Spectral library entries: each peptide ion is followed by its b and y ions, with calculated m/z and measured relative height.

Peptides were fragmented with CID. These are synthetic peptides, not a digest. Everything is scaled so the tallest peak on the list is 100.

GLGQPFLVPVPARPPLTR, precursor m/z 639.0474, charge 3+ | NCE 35
[780.475,100] [y14 2+]
[356.193,8] [b4]
[552.338,6] [y10 2+]
[601.872,6] [y11 2+]
[873.015,4] [y16 2+]
[658.414,3] [y12 2+]
[731.948,3] [y13 2+]
[810.494,2] [y7]
[812.466,2] [b8]
[583.356,1] [y5]

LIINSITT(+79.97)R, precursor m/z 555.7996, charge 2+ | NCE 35
[884.424,100] [y7]
[771.340,56] [y6]
[227.175,47] [b2]
[442.716,38] [y7 2+]
[657.297,29] [y5]
[457.181,22] [y3]
[541.334,14] [b5]
[454.302,13] [b4]
[570.265,13] [y4]
[340.259,12] [b3]
[499.258,10] [y8 2+]
[654.419,9] [b6]
[356.133,4] [y2]
[755.466,3] [b7]
[175.119,2] [y1]
[386.173,1] [y6 2+]
[997.508,1] [y8]

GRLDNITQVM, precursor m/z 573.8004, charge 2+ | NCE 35
[499.275,100] [b9 2+]
[898.474,27] [b8]
[669.368,16] [b6]
[249.127,12] [y2]
[997.543,11] [b9]
[449.741,10] [b8 2+]
[478.233,10] [y4]
[556.284,10] [b5]
[770.416,8] [b7]
[442.241,7] [b4]
[545.290,6] [y9 2+]
[377.185,4] [y3]
[327.214,1] [b3]